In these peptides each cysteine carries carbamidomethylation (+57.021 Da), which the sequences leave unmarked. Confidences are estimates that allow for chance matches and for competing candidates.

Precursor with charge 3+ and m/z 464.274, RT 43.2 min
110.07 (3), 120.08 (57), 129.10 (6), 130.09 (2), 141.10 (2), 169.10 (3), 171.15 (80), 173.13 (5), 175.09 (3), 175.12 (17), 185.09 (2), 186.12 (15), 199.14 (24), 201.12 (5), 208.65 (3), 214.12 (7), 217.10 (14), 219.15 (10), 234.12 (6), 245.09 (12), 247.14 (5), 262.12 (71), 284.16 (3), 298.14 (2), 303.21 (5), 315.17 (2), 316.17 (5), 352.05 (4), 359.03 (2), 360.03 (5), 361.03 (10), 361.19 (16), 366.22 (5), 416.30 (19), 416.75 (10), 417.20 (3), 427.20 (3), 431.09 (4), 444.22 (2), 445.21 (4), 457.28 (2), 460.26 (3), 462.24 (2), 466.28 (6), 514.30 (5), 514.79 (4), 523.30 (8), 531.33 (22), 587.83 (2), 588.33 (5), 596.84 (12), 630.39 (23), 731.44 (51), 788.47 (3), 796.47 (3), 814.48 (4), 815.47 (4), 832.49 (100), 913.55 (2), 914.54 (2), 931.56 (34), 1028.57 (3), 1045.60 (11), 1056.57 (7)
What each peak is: y7 = 832.49, a2 = 171.15, int(FN) = 262.12, imm(F) = 120.08, y6 = 731.44, y8 = 931.56, b2 = 199.14, y5 = 630.39, y4 = 531.33, y3 = 416.30, y1 = 175.12, int(VFN) = 361.19, int(NV-CO) = 186.12, y10^2 = 596.84, y9 = 1045.60, y7^2 = 416.75, int(VF-CO) = 219.15, y9^2 = 523.30, int(NV) = 214.12, int(FN-CO) = 234.12, y8^2 = 466.28, y4-NH3 = 514.30, int(VT) = 201.12, y6^2 = 366.22, int(VF) = 247.14, int(VT-CO) = 173.13, y10-NH3^2 = 588.33, y2 = 303.21, y9-NH3^2 = 514.79, y7-NH3 = 815.47, y7-H2O = 814.48, y3^2 = 208.65, y9-NH3 = 1028.57, b4 = 460.26, int(FNVT) = 462.24, y10-H2O^2 = 587.83, y8-H2O^2 = 457.28, int(NVT) = 315.17, y8-H2O = 913.55
Plausible peptides:
- VVFNVTTVDLKR - 0.99
Modifications: none; Molecular formula: C63H107N17O18; Intensity explained: 86%; Cleavages seen: 10 of 11; Source protein: Chloride intracellular channel protein 5 (CLIC5, Q9NZA1); Location: 206-217; Protein's organism: Homo sapiens; Stretches of unproven order: none

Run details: Species: Homo sapiens. Fragmented using HCD.